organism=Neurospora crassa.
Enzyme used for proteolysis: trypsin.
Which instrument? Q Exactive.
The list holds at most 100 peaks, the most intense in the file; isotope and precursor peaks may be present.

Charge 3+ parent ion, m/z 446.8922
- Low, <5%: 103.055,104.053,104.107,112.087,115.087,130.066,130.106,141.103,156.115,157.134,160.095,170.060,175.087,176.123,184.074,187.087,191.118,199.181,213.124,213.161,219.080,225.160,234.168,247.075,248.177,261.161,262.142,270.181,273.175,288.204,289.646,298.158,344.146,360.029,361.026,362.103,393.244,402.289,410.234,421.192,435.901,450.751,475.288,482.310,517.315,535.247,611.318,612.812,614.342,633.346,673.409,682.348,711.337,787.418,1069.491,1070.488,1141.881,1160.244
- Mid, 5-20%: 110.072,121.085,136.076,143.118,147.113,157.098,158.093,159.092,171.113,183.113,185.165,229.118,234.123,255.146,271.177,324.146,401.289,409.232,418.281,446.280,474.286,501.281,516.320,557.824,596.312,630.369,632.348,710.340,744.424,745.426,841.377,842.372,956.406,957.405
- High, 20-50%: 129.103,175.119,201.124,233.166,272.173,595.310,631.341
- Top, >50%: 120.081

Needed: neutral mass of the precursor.
Neutral mass = 3 × (m/z − 1.00728) = 1337.655 Da.

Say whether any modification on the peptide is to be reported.
The answer is no.

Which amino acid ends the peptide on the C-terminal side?
Arginine (R)

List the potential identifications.
* LGVLDMDWHPR (prob. 99%)

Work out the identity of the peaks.
104.053 -> imm. M | 110.072 -> imm. H | 112.087 -> imm. R-NH3 | 143.118 -> a2 | 158.093 -> y1-NH3 | 159.092 -> imm. W | 160.095 -> imm. W 13C | 171.113 -> b2 | 175.119 -> y1 | 176.123 -> y1 13C | 255.146 -> y2-NH3 | 270.181 -> b3 | 272.173 -> y2 | 273.175 -> y2 13C | 289.646 -> y4-NH3^2 | 298.158 -> y4^2 | 362.103 -> internal-DMD | 409.232 -> y3 | 410.234 -> y3 13C | 421.192 -> y6^2 | 535.247 -> y8^2 | 595.310 -> y4 | 596.312 -> y4 13C | 611.318 -> b6-H2O | 710.340 -> y5 | 711.337 -> y5 13C | 841.377 -> y6 | 956.406 -> y7 | 957.405 -> y7 13C | 1069.491 -> y8 | 1070.488 -> y8 13C

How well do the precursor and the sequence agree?
The calculated m/z equals 446.8923; accordingly, the error equals -0.2 ppm.

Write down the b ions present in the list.
b2 and b3.

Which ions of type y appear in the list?
y1, y2, y3, y4, y5, y6, y7 and y8.

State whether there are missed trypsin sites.
Missed cleavages: none.